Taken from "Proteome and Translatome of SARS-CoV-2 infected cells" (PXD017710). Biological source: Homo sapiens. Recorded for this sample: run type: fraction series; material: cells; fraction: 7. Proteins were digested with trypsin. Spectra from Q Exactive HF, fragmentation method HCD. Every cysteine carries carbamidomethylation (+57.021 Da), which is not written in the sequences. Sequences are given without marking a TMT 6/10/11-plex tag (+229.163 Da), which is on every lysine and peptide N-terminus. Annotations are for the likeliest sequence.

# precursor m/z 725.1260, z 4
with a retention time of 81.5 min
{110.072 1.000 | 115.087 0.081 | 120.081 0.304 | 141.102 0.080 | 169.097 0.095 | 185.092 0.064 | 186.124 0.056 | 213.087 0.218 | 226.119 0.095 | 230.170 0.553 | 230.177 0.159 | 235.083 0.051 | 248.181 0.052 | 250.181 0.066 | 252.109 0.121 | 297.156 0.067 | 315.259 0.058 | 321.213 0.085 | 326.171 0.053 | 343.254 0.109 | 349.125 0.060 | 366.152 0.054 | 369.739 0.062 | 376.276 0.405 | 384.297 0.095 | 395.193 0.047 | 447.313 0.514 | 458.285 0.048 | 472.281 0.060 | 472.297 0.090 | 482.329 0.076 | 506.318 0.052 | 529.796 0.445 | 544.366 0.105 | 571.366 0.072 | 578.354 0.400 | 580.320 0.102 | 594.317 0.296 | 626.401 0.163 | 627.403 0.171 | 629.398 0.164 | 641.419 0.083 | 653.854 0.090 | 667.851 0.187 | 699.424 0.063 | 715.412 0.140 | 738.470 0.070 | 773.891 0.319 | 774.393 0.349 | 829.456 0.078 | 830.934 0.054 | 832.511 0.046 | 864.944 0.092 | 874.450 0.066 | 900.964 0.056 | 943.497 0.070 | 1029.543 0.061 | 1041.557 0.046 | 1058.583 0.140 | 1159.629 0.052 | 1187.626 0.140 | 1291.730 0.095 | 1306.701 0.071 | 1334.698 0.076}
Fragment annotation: 110.072 [imm. H], 230.170 [whole tag], 447.313 [y2], 529.796 [b7++], 376.276 [y1], 578.354 [y3], 774.393 [b11++ iso1], 773.891 [b11++], 120.081 [imm. F], 594.317 [b8++], 213.087 [PD internal], 667.851 [b9++], 629.398 [b3-NH3], 715.412 [y4], 1058.583 [b7], 1187.626 [b8], 252.109 [HN internal], 343.254 [b1], 169.097 [PA internal], 864.944 [b13-H2O++], 141.102 [PA-CO internal], 829.456 [y5], 1334.698 [b9], 482.329 [b2-NH3], 1306.701 [a9], 943.497 [y6], 250.181 [b2++], 185.092 [PD-CO internal], 472.281 [b6++], 315.259 [a1], 366.152 [HNN internal], 326.171 [PDL internal], 1159.629 [a8], 1041.557 [b7-NH3]
Peptide matches: {"LRFPAEDEFPDLSAHNNHMAK": "99%"}
Modified residues: only the fixed ones; Monoisotopic mass: 2896.4696 Da; Precursor error: +1.8 ppm; Bond coverage: 13 of 20; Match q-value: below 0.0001; Organism: Homo sapiens; Measured neutral mass: 2896.475 Da